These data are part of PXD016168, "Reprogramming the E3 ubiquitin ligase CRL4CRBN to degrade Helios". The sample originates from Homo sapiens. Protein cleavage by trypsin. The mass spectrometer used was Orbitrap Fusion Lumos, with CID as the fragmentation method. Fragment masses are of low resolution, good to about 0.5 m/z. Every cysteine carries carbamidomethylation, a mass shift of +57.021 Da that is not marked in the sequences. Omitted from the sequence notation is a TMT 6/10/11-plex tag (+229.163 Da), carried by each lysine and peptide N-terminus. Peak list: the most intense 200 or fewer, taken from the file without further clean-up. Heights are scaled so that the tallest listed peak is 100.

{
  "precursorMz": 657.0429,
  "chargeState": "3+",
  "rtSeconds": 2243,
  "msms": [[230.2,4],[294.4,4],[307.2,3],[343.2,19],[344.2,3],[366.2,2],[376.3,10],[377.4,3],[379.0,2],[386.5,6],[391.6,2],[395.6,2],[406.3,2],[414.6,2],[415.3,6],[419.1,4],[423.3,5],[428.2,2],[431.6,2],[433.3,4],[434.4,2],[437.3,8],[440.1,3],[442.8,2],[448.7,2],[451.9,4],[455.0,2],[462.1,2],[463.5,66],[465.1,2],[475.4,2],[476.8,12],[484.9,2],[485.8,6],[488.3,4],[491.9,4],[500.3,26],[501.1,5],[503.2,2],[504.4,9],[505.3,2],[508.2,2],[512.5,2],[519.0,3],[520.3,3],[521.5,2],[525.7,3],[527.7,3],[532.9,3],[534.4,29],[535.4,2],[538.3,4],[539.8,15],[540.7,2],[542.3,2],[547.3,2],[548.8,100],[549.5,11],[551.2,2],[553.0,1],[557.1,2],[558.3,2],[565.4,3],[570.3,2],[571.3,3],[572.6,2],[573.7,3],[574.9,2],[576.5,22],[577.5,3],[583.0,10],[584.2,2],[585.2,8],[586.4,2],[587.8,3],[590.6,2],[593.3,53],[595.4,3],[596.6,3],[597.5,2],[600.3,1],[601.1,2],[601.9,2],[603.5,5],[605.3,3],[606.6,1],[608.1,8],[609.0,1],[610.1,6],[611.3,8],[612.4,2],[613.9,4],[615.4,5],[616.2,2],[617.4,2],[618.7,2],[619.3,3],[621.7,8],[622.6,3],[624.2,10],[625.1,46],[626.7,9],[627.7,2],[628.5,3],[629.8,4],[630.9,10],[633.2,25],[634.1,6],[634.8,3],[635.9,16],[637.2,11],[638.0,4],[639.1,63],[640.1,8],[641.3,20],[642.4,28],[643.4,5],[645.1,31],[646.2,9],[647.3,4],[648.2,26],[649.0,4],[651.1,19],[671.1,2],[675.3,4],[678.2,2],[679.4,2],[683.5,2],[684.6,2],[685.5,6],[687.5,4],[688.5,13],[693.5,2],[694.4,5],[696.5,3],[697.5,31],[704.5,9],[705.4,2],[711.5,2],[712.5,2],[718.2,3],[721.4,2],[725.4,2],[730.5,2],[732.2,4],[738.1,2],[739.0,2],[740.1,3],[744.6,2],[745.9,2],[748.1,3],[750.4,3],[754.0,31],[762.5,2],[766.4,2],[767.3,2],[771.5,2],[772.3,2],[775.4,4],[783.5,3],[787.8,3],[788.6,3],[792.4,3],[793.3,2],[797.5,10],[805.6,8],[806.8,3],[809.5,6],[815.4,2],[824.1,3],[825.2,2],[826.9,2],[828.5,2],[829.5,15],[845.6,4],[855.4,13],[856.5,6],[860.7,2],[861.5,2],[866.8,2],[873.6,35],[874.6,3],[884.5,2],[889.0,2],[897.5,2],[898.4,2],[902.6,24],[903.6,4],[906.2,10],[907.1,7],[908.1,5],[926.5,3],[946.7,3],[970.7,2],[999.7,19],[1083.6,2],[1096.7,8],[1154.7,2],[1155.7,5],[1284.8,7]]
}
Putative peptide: RPSN[Deamidated]STPPPTQLSK
Confidence: 0.95
Modified residues: deamidation on N4
Mass error: +1.2 ppm
Backbone bonds with an ion: 9 of 13
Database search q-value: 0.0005
Source protein: Serine/threonine-protein phosphatase 2A 56 kDa regulatory subunit delta isoform (PPP2R5D, Q14738)
Protein positions: 58-71
Organism: Homo sapiens
Neutral mass: 1968.107 Da
Order taken from the database: R1-N4, S5-T6
Identified fragments:
- y8(2+), 548.8
- y2, 463.5
- b6, 873.6
- b12(2+), 754.0
- b11(2+), 697.5
- b8(2+), 534.4
- y7(2+), 500.3
- y6, 902.6
- y3, 576.5
- b4(2+), 343.2
- prec-H2O(3+), 651.1
- y7, 999.7
- b6-H2O, 855.4
- b11-H2O(2+), 688.5
- b7-H2O(2+), 476.8
- b13(2+), 797.5
- y1, 376.3
- b9(2+), 583.0
- y4, 704.5
- y5, 805.6
- y8, 1096.7
- y10, 1284.8
- b4, 685.5
- y6 13C, 903.6
- b6 13C, 874.6
- y3 13C, 577.5
- y1 13C, 377.4
- b7, 970.7
- y4 13C, 705.4